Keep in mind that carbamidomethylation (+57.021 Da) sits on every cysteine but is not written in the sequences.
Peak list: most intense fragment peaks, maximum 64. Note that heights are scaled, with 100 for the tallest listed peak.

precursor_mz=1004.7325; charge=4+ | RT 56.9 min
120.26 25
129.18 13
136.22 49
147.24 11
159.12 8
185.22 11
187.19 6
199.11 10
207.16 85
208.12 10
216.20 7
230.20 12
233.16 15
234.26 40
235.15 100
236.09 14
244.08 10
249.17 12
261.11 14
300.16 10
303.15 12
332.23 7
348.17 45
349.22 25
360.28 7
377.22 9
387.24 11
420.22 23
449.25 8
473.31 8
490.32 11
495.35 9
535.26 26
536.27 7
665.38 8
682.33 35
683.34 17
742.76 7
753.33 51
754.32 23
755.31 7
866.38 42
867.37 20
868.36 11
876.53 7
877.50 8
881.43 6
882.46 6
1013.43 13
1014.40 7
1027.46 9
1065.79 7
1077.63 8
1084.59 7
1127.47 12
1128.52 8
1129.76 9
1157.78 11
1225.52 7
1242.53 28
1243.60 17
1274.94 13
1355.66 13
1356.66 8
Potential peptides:
  AYLFTSESVSEGHPDKVADQISDALIDNFLAFDADSK (near certain, 99%)
Mods: none; Precursor error: -0.0 ppm; Explained intensity: 68%; Backbone bonds with an ion: 16 of 36; Protein: S-adenosylmethionine synthase (metK, A0AAC9GIJ6); Position in protein: 2-38; Precursor neutral mass: 4014.901 Da; Stretches of unproven order: A1-Y2, T5-A24
Matched peaks: 129.18 = y1-18, 136.22 = imm(Y), 147.24 = y1, 207.16 = a2, 216.20 = y2-18, 234.26 = y2, 235.15 = b2, 332.23 = y3-17, 348.17 = b3, 349.22 = y3, 377.22 = y7^2, 420.22 = y4, 495.35 = b4, 535.26 = y5, 536.27 = y5 isotope, 682.33 = y6, 753.33 = y7, 754.32 = y7 isotope, 866.38 = y8, 867.37 = y8 isotope, 881.43 = b8-18, 1013.43 = y9, 1014.40 = y9 isotope, 1127.47 = y10, 1128.52 = y10 isotope, 1225.52 = y11-17, 1242.53 = y11, 1274.94 = b24^2, 1355.66 = y12, 1356.66 = y12 isotope

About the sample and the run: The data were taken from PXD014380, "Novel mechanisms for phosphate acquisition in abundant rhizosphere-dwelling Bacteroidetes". The sample was sourced from Flavobacterium sp. 316. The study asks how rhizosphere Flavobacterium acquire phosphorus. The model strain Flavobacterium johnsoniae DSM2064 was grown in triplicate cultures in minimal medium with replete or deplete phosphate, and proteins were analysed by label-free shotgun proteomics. Conditions of this sample: strain: DSM2064 (UW101); treatment: phosphate deplete; dose: 50 µM KH2PO4; medium: Minimal A medium with glucose. Digest: trypsin. Instrument for these spectra: Orbitrap Fusion ETD. Low-resolution MS/MS; allow 0.5 m/z on fragment masses.